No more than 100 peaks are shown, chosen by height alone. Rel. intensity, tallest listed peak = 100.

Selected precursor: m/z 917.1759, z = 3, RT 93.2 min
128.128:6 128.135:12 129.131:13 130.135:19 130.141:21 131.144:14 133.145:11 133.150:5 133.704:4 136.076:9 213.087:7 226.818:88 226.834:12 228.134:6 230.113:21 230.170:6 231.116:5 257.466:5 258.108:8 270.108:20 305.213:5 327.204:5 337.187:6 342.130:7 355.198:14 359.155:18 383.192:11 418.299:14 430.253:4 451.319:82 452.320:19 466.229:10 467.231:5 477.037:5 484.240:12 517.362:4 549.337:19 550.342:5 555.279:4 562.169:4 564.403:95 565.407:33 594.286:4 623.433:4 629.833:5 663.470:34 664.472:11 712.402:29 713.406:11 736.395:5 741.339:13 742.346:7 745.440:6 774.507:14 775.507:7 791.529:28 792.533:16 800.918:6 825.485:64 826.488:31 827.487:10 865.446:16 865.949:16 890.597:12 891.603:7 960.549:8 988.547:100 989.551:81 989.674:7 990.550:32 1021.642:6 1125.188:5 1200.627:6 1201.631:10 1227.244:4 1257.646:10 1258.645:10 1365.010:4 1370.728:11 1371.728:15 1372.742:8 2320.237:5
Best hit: (tmtpro)-LMYLYPDGITQEMVQVIK(tmtpro)
Certainty: 0.99
Formula: C114[13C]14H207N23[15N]4O34S2
Calculated mass: 2748.5091 Da
Backbone bonds with an ion: 14 of 17
Protein: Ribosomal protein uS12 methylthiotransferase RimO (rimO, Q6MGT1)
Taxon: Bdellovibrio bacteriovorus
Peak labels: 451.319 y1, 564.403 y2, 663.470 y3, 791.529 y4, 890.597 y5, 1021.642 y6, 418.299 b1, 549.337 b2, 712.402 b3, 825.485 b4, 988.547 b5, 1200.627 b7, 1257.646 b8, 1370.728 b9, 774.507 y4-NH3, 960.549 a5, 213.087 internal PD, 228.134 internal VQ, 230.113 internal TQ, 231.116 internal MV, 258.108 internal QE, 270.108 internal PDG, 327.204 internal VQV, 359.155 internal TQE, 383.192 internal PDGI, 484.240 internal PDGIT, 136.076 Y immonium, 305.213 cleaved tag, 128.128 tag reporter, 128.135 tag reporter, 129.131 tag reporter, 130.135 tag reporter, 130.141 tag reporter, 131.144 tag reporter, 133.145 tag reporter, 133.150 tag reporter, 452.320 y1 M+1, 550.342 b2 M+1, 565.407 y2 M+1, 664.472 y3 M+1, 713.406 b3 M+1, 775.507 y4-NH3 M+1, 792.533 y4 M+1, 826.488 b4 M+1, 827.487 b4 M+2, 891.603 y5 M+1, 989.551 b5 M+1, 990.550 b5 M+2, 1258.645 b8 M+1, 1371.728 b9 M+1, 1372.742 b9 M+2

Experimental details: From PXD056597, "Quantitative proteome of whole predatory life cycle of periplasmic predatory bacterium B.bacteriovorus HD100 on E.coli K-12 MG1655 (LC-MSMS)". organism=Bdellovibrio bacteriovorus HD100. Sample conditions: strain: HD100 and K-12 MG1655; material: cell pellet; genotype: wild type; medium: Ca/HEPES buffer. The protease used was trypsin. The instrument was Orbitrap Fusion Lumos.